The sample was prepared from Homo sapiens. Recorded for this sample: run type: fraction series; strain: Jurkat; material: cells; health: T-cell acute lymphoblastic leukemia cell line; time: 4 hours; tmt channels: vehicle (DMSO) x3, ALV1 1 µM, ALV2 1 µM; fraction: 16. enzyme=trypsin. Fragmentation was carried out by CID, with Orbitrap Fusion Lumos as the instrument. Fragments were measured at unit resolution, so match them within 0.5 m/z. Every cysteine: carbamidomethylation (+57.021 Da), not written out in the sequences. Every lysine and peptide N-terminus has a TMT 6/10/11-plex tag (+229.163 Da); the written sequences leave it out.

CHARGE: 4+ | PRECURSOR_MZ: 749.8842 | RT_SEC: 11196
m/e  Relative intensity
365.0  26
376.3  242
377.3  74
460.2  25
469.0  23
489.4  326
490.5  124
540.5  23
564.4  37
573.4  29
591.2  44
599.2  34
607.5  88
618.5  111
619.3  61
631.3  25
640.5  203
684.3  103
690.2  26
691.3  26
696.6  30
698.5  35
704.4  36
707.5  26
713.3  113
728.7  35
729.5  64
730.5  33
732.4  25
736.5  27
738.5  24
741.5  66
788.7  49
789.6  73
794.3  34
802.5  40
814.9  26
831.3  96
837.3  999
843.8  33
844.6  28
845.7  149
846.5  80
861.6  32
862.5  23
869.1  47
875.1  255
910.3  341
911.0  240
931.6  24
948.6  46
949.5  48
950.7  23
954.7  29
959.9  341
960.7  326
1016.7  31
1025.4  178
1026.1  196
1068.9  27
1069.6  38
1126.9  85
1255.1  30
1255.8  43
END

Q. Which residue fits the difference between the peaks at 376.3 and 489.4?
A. A gap of 113.1 fits leucine or isoleucine (L/I), residue mass 113.1.

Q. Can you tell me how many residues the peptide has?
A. 22 residues in total.

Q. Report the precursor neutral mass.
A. Mass (neutral) 2995.508 Da, computed as (m/z − 1.00728) × 4.

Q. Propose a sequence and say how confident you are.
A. CTQALYHSSIDALEVMSDQELK (very high, 99%)

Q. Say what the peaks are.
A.
376.3: y1
377.3: y1 M+1
489.4: y2
490.5: y2 M+1
618.5: y3
729.5: y4-NH3
730.5: y4-NH3 M+1
845.7: b13++
861.6: y5
910.3: b14++
949.5: b6-NH3
950.7: b6-NH3 M+1
959.9: b15++
1025.4: b16++

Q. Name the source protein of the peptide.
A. Tyrosine--tRNA ligase, mitochondrial (YARS2, Q9Y2Z4), residues 369 to 390.